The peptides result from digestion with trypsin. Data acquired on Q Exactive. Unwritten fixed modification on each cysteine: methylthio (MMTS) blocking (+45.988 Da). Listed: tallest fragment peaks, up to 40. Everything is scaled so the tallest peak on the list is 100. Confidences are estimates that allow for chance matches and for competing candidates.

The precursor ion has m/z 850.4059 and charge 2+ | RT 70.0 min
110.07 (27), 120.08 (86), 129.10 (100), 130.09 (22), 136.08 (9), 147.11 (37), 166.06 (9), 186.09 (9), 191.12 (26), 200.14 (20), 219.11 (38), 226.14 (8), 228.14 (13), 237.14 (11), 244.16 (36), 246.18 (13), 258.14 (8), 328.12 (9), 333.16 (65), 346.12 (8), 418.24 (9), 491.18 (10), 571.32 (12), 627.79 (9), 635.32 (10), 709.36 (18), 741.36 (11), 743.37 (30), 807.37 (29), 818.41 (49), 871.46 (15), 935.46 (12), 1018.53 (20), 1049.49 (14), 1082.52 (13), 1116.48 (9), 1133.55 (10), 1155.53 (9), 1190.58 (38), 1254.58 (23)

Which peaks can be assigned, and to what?
y1 = 147.11; y2 = 246.18; y6 = 635.32; y8 = 807.37; y9 = 935.46; y10 = 1082.52; y12 = 1254.58; y12²⁺ = 627.79; y14²⁺ = 741.36; b2 = 219.11; b3 = 333.16; y1-H2O = 129.10; y1-NH3 = 130.09; y6-CH4SO = 571.32; y8-CH4SO = 743.37; y9-CH4SO = 871.46; y10-CH4SO = 1018.53; y11-CH4SO = 1133.55; y12-CH4SO = 1190.58; y14-CH4SO²⁺ = 709.36; a2 = 191.12; precursor-CH4SO²⁺ = 818.41; int. AN = 186.09; immonium F = 120.08

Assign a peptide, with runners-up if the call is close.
{"FANLGDFKGDANGM(+15.99)VK": "99%"}

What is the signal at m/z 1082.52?
The ion y10 accounts for m/z 1082.52: the last 10 residues (FKGDANGMVK), charge 1+.

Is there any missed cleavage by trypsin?
The number of missed sites is 1: after K8.